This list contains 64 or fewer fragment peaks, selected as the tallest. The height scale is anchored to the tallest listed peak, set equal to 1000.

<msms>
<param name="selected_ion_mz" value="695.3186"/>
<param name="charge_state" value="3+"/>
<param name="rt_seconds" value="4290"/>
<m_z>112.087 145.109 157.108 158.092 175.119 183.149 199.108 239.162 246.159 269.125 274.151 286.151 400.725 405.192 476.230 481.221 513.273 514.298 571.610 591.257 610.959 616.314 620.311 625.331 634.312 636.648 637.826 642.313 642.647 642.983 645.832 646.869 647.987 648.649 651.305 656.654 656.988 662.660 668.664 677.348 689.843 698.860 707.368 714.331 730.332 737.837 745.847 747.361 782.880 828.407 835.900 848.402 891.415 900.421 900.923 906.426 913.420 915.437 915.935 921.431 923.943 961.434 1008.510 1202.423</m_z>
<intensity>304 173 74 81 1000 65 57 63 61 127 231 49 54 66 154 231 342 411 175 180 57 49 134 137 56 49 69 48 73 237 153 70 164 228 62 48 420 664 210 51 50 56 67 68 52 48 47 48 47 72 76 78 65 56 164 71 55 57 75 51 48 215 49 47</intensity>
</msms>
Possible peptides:
1) (itraq4)-EMADRMT(ph)PEREPLER, confident
PTMs: an iTRAQ 4-plex tag on the N-terminus and phosphorylation on T7
Formula: C79[13C]3H139N25[15N]O31PS2
Calculated mass: 2082.9350 Da
Precursor mass error: -0.5 ppm
Cleavages seen: 8 of 14
Source protein: Mediator of DNA damage checkpoint protein 1 (Mdc1, Q5PSV9)
Residues: 776-790
Observed mass: 2082.934 Da
Order taken from the database: M6-T7, P8-E11, P12-E14
Peak labels:
175.119 y1
662.660 precursor-H3PO4+++
514.298 y4
513.273 y8++
112.087 immonium R-NH3
274.151 b1
481.221 b7-H3PO4++
961.434 b7-H3PO4
591.257 b4
145.109 tag ion
476.230 b3
625.331 y5-H2O
620.311 y10-H3PO4++
158.092 y1-NH3
157.108 y1-H2O
906.426 b14-H3PO4++
405.192 b2
246.159 a1
730.332 b5-NH3
286.151 y2-H2O
1008.510 y8-NH3
747.361 b5

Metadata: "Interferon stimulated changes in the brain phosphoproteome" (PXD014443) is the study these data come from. Organism of origin: Mus musculus. Sample conditions: material: primary astrocytes; extract: singly phosphorylated peptides; fraction: 2. The digesting enzyme was trypsin. Note that the instrument was Q Exactive.